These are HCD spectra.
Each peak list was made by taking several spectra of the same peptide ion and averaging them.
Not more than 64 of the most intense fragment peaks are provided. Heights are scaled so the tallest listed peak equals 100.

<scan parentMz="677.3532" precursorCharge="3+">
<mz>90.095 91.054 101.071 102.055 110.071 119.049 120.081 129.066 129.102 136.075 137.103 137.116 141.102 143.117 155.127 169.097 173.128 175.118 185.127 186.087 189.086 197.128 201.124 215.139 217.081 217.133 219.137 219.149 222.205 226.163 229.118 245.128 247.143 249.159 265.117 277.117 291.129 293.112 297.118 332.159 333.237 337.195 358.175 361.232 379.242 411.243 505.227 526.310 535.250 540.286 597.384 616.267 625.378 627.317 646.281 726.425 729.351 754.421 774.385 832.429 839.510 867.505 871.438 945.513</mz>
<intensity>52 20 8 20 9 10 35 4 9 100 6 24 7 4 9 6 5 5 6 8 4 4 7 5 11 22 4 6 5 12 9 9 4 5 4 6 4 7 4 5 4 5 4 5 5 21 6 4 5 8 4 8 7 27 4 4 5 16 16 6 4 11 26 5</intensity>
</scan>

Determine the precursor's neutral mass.
With 1.00728 as the proton mass, (m/z − 1.00728) × 3 = 2029.038 Da.

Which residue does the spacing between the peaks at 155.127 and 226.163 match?
The gap is 71.036, which matches alanine (A), residue mass 71.037.

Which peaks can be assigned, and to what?
136.075  Y immonium
120.081  F immonium
627.317  y(6)
871.438  y(8)
137.116  y(1)-H2O
217.133  internal PF-CO
411.243  y(4)
102.055  E immonium
774.385  y(7)
754.421  b(6)
226.163  y(2)
217.081  internal SE
867.505  b(7)
245.128  internal PF
229.118  internal VE
155.127  y(1)
101.071  Q immonium
186.087  internal GQ
540.286  y(5)
201.124  internal VE-CO
625.378  b(5)
293.112  internal YE
277.117  internal EF
219.149  internal FV-CO
505.227  internal EFVE
332.159  internal PFS
337.195  y(3)-NH3
379.242  b(3)
222.205  a(2)
361.232  b(3)-H2O
839.510  a(7)
526.310  b(4)
265.117  internal YE-CO
597.384  a(5)
247.143  internal FV
189.086  internal SE-CO
726.425  a(6)
646.281  internal PFSEGQ

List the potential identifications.
1. K[Label:13C(6)15N(2)]IEFVEIYEPFSEGQAK[Label:13C(6)15N(2)] 99%

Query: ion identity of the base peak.
The peak at m/z 136.075 is assigned to Y immonium, which represents the immonium ion of tyrosine.